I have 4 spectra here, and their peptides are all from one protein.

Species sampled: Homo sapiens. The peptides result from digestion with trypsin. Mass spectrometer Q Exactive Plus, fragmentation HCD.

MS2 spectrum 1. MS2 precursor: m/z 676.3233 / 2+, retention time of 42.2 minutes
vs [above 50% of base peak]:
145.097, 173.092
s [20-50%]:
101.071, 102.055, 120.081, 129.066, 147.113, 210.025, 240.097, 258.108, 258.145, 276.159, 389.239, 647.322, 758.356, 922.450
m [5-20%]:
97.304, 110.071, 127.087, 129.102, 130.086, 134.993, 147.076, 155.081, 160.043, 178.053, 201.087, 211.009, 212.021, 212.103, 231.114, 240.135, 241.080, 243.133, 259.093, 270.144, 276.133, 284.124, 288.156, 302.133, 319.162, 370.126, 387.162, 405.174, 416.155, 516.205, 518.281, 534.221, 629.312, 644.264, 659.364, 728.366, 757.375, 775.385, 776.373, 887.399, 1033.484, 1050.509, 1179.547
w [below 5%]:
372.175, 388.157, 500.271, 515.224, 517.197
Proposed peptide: TAEQFQEELEK (prob. 99%)
Peak assignments:
Imm-Q	101.071
Imm-E	102.055
Imm-F	120.081
y1-H2O+	129.102
y1-NH3+	130.086
a2+	145.097
y1+	147.113
b2-H2O+	155.081
b2+	173.092
int(AE)	201.087
int(EQ-H2O)	240.097
int(EE-H2O)	241.080
int(EL)	243.133
int(EQ)	258.108
y2-H2O+	258.145
int(EE)	259.093
int(QF)	276.133
b3-H2O+	284.124
b3+	302.133
int(EEL)	372.175
y3+	389.239
int(EQF)	405.174
y4-H2O+	500.271
y4+	518.281
int(FQEE)	534.221
y5-H2O+	629.312
y5+	647.322
y6-H2O+	757.375
y6-NH3+	758.356
y6+	775.385
y7+	922.450
y8-NH3+	1033.484
y8+	1050.509
y9+	1179.547

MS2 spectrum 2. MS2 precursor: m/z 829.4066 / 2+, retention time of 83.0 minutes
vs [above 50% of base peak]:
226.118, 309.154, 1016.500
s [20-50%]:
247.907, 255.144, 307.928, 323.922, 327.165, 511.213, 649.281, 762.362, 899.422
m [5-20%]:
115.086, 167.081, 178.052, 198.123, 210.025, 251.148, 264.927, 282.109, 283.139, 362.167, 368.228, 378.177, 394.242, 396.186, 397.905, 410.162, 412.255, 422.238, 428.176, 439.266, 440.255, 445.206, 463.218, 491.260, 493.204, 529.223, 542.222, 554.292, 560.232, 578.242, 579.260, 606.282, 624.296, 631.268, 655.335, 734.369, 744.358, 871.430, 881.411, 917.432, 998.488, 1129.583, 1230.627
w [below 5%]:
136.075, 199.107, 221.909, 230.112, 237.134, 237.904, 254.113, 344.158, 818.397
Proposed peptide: DSPQTIPTYTDALHV (prob. 99%)
Peak assignments:
Imm-Y	136.075
y2-H2O+	237.134
y2+	255.144
b3-H2O+	282.109
int(PQT-H2O)	309.154
int(PQT)	327.165
int(PTY-H2O)	344.158
int(PTY)	362.167
y3+	368.228
b4-H2O+	410.162
b4+	428.176
y4+	439.266
int(PTYT)	463.218
b5-H2O+	511.213
b5+	529.223
y5+	554.292
int(PTYTD)	578.242
b6-H2O+	624.296
int(PTYTDA)	649.281
y6+	655.335
y7+	818.397
y9-H2O+	998.488
y9+	1016.500
y10+	1129.583
y11+	1230.627

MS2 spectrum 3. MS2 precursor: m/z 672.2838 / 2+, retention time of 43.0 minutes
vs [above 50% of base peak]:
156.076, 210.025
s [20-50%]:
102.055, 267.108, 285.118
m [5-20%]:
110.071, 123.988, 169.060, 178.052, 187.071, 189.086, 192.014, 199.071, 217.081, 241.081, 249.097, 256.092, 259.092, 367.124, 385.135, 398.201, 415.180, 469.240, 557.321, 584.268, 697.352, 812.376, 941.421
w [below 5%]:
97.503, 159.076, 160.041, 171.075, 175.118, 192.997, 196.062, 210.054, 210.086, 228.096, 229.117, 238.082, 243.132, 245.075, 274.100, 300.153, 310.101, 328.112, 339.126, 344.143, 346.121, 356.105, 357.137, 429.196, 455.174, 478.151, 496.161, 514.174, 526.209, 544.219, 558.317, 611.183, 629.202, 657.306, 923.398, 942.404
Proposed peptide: EGSEEDLDALEH (prob. 99%)
Peak assignments:
a1+	102.055
Imm-H	110.071
y1+	156.076
a2+	159.076
b2-H2O+	169.060
b2+	187.071
int(SE-CO)	189.086
int(SE-H2O)	199.071
int(SE)	217.081
int(DL)	229.117
int(EE-H2O)	241.081
int(LE)	243.132
int(ED)	245.075
b3-H2O+	256.092
int(EE)	259.092
y2-H2O+	267.108
b3+	274.100
y2+	285.118
int(LDA)	300.153
int(SEE-H2O)	328.112
int(DLD)	344.143
int(SEE)	346.121
b4-H2O+	385.135
y3+	398.201
int(DLDA)	415.180
int(DALE)	429.196
y4+	469.240
b5-H2O+	514.174
y5+	584.268
b6-H2O+	629.202
y6+	697.352
y7+	812.376
y8-H2O+	923.398
y8+	941.421

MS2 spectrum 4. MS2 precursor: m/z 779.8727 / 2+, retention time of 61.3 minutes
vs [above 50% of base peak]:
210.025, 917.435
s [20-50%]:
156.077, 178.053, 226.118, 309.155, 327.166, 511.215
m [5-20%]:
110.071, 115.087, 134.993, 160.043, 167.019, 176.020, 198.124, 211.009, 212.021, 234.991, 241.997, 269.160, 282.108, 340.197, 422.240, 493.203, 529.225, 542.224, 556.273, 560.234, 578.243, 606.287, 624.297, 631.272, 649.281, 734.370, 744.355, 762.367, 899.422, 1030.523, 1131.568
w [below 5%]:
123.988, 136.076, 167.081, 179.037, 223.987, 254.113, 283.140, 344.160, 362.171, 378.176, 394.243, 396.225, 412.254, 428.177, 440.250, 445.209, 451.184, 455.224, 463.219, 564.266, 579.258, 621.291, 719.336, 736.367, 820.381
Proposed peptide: DSPQTIPTYTDALH (prob. 99%)
Peak assignments:
Imm-H	110.071
Imm-Y	136.076
y1+	156.077
y2+	269.160
b3-H2O+	282.108
int(PQT-H2O)	309.155
int(PQT)	327.166
y3+	340.197
int(PTY-H2O)	344.160
int(PTY)	362.171
b4+	428.177
int(PQTI)	440.250
int(YTDA)	451.184
y4+	455.224
int(PTYT)	463.219
b5-H2O+	511.215
b5+	529.225
y5+	556.273
int(PTYTD)	578.243
b6-H2O+	624.297
int(PTYTDA)	649.281
y6+	719.336
y7+	820.381
y8-H2O+	899.422
y8+	917.435
y9+	1030.523
y10+	1131.568

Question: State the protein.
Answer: Caspase-14 (CASP14, P31944).

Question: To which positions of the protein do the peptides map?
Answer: EGSEEDLDALEH (30-41), TAEQFQEELEK (57-67), DSPQTIPTYTDALH (154-167), DSPQTIPTYTDALHV (154-168).

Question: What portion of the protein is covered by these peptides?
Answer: They cover 38 of 242 residues (16%).